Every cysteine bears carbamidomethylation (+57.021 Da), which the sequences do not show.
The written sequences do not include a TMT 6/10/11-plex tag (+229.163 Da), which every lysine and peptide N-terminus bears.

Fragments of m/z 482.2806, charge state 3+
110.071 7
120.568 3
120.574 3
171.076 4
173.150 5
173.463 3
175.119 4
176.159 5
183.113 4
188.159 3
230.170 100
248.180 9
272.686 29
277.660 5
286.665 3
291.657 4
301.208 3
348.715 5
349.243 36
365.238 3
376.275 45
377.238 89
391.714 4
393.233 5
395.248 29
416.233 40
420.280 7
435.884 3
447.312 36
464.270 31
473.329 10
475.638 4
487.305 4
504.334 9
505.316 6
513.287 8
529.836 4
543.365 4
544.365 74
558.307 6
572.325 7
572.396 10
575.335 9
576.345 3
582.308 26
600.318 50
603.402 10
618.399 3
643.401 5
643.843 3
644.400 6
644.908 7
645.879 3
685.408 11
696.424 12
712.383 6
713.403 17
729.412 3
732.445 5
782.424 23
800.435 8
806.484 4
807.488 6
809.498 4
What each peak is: 376.275 = y1, 447.312 = y2, 544.365 = y3, 272.686 = y3 2+, 732.445 = y5, 301.208 = b1, 416.233 = b2, 513.287 = b3, 600.318 = b4, 713.403 = b5, 800.435 = b6, 582.308 = b4-H2O, 782.424 = b6-H2O, 572.325 = a4, 685.408 = a5, 230.170 = cleaved tag
Assignment: ADPSLSTPAK
ID confidence: 90%
Other candidates: none
PTMs: only the fixed ones; Theoretical neutral mass: 1443.8339 Da; Intensity explained: 54%; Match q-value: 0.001; Protein's organism: Chaetomium thermophilum

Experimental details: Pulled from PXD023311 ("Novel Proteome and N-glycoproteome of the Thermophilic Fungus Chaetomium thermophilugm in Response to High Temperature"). The sample under study is from Thermochaetoides thermophila. The sample: strain: CGMCC 3.17990; material: mycelium; medium: CCM medium; time: 3 days growth; temperature: 30, 50 and 55 °C mixed in one TMT set; fraction: 1. Proteolysis was carried out with trypsin. The peptide ions were fragmented by HCD; the mass spectrometer was Q Exactive Plus.